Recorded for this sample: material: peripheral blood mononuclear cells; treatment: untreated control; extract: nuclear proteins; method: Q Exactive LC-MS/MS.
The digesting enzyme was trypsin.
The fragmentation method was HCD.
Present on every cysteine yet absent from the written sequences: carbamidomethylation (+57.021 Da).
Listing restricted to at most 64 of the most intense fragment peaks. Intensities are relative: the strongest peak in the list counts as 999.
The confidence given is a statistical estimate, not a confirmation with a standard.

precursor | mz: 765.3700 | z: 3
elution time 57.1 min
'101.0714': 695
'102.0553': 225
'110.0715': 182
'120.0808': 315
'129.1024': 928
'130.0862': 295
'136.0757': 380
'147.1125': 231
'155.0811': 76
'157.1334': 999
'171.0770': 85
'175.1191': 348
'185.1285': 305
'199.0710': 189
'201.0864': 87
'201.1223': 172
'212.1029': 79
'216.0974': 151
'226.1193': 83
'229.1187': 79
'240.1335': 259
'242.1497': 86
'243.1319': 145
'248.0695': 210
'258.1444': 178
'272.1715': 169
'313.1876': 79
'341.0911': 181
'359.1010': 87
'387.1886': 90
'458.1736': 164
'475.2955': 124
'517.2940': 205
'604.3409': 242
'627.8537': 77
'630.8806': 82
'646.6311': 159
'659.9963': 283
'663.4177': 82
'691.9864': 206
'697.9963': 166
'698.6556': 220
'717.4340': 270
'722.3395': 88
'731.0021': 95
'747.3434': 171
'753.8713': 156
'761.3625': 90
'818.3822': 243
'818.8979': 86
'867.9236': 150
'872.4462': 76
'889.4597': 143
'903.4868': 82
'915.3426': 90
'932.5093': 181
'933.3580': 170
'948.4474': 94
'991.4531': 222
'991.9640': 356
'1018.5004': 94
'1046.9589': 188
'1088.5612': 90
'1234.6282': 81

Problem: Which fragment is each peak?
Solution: y1 +K at 147.1125; y4 +LQE at 517.2940; y6 +ED at 761.3625; y7 +K at 889.4597; y8 +E at 1018.5004; y12^2 at 753.8713; y13^2 +E at 818.3822; y14^2 +V at 867.9236; y16^2 +SC at 991.4531; b2 +AL at 185.1285; b3 +Q at 313.1876; y1-H2O at 129.1024; y1-NH3 at 130.0862; y2-H2O at 258.1444; y3-NH3 at 387.1886; y7-NH3 at 872.4462; y17-NH3^2 at 1046.9589; a2 at 157.1334; Imm-Q at 101.0714; Imm-E at 102.0553

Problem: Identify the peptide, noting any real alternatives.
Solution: ALQSCVECLSKEKEDLQEK (0.99)

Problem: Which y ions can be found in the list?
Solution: y1, y4, y6, y7, y8, y12, y13, y14 and y16.

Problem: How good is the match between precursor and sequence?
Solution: Error -2.1 ppm vs. calculated m/z 765.3716.